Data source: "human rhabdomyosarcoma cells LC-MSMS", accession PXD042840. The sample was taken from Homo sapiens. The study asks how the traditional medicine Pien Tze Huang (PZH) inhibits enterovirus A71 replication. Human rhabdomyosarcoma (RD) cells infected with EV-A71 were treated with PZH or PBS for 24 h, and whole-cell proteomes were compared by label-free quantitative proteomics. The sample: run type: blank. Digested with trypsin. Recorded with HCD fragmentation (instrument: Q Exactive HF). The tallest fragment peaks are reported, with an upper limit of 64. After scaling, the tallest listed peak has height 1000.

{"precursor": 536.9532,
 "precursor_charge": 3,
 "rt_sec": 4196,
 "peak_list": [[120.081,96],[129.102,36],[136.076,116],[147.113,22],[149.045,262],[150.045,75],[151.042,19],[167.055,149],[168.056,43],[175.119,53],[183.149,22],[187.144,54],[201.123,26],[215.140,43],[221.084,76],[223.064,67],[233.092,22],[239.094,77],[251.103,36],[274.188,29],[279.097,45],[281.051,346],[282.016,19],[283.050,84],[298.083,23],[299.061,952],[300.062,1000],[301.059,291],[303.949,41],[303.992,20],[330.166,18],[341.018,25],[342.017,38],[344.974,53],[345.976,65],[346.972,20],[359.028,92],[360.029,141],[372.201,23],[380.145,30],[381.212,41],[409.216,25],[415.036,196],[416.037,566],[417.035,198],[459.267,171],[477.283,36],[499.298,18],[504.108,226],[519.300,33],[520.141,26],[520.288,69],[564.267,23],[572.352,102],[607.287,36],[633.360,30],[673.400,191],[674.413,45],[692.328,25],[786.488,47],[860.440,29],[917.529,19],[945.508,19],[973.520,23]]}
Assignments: y1 175.119, y4 459.267, y5 572.352, y6 673.400, y7 786.488, y8 917.529, b2 279.097, b3 380.145, b5 564.267, b6 692.328, a2 251.103, Imm-Y 136.076
Proposed sequence: YDTLAQMLTLGNIR (confidence 90%)
Modified residues: none
Formula: C70H117N19O22S
Intensity explained: 13%
Bonds covered: 9 of 13
Taxon: Homo sapiens
Order not shown by the fragments: Y1-D2, L4-A5, G11-I13